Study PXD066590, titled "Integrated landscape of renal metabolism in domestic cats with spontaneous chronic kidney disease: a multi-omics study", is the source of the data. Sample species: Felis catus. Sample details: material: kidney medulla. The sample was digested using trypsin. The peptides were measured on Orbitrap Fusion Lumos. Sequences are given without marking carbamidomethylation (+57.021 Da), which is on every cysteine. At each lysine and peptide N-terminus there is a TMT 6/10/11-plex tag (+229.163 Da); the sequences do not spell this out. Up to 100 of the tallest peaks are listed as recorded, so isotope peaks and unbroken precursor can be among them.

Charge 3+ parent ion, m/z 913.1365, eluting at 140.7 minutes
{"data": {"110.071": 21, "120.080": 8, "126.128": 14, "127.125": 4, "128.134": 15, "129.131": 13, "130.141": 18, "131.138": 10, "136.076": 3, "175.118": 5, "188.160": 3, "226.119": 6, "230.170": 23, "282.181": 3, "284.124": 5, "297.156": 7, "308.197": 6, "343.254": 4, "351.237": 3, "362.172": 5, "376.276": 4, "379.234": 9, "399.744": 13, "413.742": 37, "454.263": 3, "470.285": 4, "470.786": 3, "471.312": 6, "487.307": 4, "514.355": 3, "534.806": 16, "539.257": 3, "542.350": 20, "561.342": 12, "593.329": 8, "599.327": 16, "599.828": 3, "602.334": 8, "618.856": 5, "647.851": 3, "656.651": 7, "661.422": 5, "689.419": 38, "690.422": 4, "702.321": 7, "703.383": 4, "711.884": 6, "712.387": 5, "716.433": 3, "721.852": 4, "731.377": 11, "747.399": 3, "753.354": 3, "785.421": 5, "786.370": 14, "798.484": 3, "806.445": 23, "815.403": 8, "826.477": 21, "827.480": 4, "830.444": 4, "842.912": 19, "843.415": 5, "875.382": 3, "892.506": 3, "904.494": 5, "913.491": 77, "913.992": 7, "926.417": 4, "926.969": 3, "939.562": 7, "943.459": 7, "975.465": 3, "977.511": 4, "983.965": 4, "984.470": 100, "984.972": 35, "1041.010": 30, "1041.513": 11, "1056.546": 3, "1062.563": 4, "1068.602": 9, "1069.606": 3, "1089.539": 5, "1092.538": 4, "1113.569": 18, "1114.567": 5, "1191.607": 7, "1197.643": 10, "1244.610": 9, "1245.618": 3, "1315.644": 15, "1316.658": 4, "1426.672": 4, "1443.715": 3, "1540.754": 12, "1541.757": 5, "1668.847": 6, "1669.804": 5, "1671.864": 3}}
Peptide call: LQAFHIEEPQAMGLQLYYNSR, 99%
Mods: only the fixed ones; Bond coverage: 18 of 20; Source protein: Serpin B10 (SERPINB10, A0ABI7X796); Observed mass: 2736.388 Da; Order taken from the database: Y18-S20
Peaks accounted for:
689.42: b4
413.74: b5^2+
230.17: whole tag
110.07: H immonium
826.48: b5
542.35: b3
130.14: tag reporter
1113.57: y9
534.81: b7^2+
599.33: b8^2+
128.13: tag reporter
1315.64: y11
126.13: tag reporter
129.13: tag reporter
1540.75: y13
131.14: tag reporter
1197.64: b8
1068.60: b7
1244.61: y10
120.08: F immonium
815.40: y6
702.32: y5
943.46: y7
297.16: int. PQA
939.56: b6
711.88: b10^2+
471.31: b2
226.12: int. PQ
1114.57: y9 13C
1669.80: y14
661.42: a4
175.12: y1
1541.76: y13 13C
712.39: b10^2+ 13C
827.48: b5 13C
1316.66: y11 13C
470.29: b6^2+
1426.67: y12-17
127.13: tag reporter
343.25: b1
690.42: b4 13C
798.48: a5
599.83: b8^2+ 13C
539.26: y4
747.40: b11^2+
1056.55: y8
1443.72: y12
1069.61: b7 13C
136.08: Y immonium
1245.62: y10 13C
470.79: b6^2+ 13C
514.36: a3
647.85: b9^2+